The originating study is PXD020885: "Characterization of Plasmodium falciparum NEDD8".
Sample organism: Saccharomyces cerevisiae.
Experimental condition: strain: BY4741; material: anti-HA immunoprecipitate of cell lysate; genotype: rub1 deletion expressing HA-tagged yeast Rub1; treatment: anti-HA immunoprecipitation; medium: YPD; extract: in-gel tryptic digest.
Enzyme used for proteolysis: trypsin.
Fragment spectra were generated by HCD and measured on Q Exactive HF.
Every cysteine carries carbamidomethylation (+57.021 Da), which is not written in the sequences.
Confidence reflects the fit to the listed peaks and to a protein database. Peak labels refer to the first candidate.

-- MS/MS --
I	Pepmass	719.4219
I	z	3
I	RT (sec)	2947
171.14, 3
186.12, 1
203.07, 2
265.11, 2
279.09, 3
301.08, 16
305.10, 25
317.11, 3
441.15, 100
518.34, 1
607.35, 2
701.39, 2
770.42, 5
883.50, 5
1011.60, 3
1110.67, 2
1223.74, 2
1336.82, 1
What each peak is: 203.07 -> b2, 317.11 -> b3, 607.35 -> y5, 770.42 -> y6, 883.50 -> y7, 1011.60 -> y8, 1110.67 -> y9, 1223.74 -> y10, 1336.82 -> y11
Interpretation: SDNVYLKLLVKLYTFLAR
Est. probability: 90%
Modifications: none | Formula: C103H166N24O26 | Monoisotopic mass: 2155.2405 Da | Precursor mass error: +1.6 ppm | Share of listed intensity explained: 13% | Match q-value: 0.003 | From protein: Large ribosomal subunit protein eL18B (RPL18B, P0CX50) | Protein positions: 21-38 | Species: Saccharomyces cerevisiae | Order taken from the database: S1-D2, V4-K7, T14-R18